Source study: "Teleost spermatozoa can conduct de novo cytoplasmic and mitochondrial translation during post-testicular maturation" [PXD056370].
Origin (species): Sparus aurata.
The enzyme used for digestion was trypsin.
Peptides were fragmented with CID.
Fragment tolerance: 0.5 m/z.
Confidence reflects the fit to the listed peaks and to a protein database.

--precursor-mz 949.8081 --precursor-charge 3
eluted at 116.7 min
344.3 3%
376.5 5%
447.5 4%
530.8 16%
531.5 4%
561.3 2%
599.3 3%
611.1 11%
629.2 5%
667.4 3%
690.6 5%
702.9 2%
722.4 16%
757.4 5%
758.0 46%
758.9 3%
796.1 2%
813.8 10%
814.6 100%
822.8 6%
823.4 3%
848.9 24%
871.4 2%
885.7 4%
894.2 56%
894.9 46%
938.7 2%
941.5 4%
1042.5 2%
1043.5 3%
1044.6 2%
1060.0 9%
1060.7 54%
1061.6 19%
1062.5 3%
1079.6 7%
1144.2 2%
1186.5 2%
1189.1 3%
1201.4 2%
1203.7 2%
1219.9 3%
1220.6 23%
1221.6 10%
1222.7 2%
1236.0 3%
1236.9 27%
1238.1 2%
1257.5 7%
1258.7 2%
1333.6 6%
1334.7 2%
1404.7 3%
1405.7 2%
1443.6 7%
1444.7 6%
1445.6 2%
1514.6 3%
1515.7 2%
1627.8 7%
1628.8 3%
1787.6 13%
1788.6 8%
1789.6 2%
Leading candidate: [TMT6plex]-NPSADVQSSAAWALC[Carbamidomethyl]PC[Carbamidomethyl]IENAK[TMT6plex] [confident]
Modifications: a TMT 6/10/11-plex tag on the N-terminus, carbamidomethylation on C15, carbamidomethylation on C17 and a TMT 6/10/11-plex tag on K22 | Calculated mass: 2846.4097 Da | Protein: Outer dynein arm docking complex subunit 2 (ODAD2, A0A671YSG6) | Position in protein: 873-894 | Species: Sparus aurata | Precursor neutral mass: 2846.402 Da | Order taken from the database: P2-A4, D5-Q7, S8-A10, P16-I18, N20-A21
Interpreted peaks: b1 344.3, y7^2 530.8, y3 561.3, b4 599.3, y8^2 611.1, b11^2 629.2, y9^2 667.4, y10^2 702.9, b12^2 722.4, b13^2 758.0, y11^2 796.1, b14^2 814.6, b15^2 894.2, b7 941.5, y7-NH3 1043.5, y7-NH3 iso1 1044.6, y7 1060.7, y7 iso1 1061.6, b18^2 1079.6, b10 1186.5, y8 1220.6, y8 iso1 1221.6, b21^2 1236.9, b11 1257.5, b11 iso1 1258.7, y9 1333.6, y9 iso1 1334.7, y10 1404.7, y10 iso1 1405.7, b12 1443.6, b12 iso1 1444.7, b13 1514.6, b13 iso1 1515.7, b14 1627.8, b14 iso1 1628.8, b15 1787.6, b15 iso1 1788.6